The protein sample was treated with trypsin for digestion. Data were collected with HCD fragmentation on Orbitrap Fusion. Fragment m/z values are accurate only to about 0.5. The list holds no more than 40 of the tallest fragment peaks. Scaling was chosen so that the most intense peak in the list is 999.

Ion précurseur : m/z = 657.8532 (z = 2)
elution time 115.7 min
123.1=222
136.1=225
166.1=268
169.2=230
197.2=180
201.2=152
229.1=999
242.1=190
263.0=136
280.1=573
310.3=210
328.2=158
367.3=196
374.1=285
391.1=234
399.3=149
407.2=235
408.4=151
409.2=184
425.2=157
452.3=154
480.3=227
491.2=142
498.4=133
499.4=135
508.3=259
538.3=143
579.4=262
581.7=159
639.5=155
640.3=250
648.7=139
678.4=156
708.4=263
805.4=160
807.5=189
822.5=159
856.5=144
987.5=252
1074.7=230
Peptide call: VEVPVLGIVENM[Oxidation] (98%)
Modifications: oxidation on M12 | Monoisotopic mass: 1313.6901 Da | Precursor mass error: +1.3 ppm | Explained intensity: 47% | Cleavages seen: 8 of 11 | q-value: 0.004 | Observed mass: 1313.692 Da | Cleavage: one end was not made by the enzyme
What each peak is: 229.1: b2+, 280.1: y2+, 166.1: y1+, 508.3: y4+, 987.5: y9+, 407.2: b4-H2O+, 391.1: y3-H2O+, 310.3: b3-H2O+, 807.5: b8+, 409.2: y3+, 328.2: b3+, 425.2: b4+, 678.4: y6+, 201.2: a2+, 491.2: y4-NH3+